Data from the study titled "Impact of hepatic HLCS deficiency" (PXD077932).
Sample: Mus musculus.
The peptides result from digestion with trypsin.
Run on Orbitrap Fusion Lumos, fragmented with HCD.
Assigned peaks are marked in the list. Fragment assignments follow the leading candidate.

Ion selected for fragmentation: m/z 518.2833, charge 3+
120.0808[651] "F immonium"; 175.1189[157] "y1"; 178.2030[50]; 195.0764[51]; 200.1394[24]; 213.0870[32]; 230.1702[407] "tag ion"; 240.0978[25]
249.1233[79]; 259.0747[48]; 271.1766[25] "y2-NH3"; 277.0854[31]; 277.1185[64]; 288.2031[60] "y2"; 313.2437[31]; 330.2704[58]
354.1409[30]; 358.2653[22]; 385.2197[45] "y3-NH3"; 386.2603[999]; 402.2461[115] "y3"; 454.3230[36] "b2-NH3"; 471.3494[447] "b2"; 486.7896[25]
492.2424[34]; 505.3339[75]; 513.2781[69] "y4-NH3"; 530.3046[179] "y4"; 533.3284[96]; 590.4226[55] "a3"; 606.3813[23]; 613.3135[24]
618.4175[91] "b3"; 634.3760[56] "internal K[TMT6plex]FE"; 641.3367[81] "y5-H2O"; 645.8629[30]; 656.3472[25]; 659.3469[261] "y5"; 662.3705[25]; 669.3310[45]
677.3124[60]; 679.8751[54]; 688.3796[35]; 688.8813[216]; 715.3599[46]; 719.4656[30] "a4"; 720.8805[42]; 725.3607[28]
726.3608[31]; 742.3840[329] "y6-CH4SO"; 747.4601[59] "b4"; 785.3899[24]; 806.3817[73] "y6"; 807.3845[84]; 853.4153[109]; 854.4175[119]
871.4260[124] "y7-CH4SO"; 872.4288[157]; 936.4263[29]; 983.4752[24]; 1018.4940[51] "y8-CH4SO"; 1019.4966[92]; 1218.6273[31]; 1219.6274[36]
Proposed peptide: IK[TMT6plex]FEM[Oxidation]EQNLR, probability 99%
Molecular formula: C65[13C]4H114N17[15N]O20S | Bond coverage: 8 of 9 | From protein: Keratin, type I cytoskeletal 9 (KRT9, P35527) | Measured neutral mass: 1551.828 Da | Residues whose order the peaks leave open: I1-K2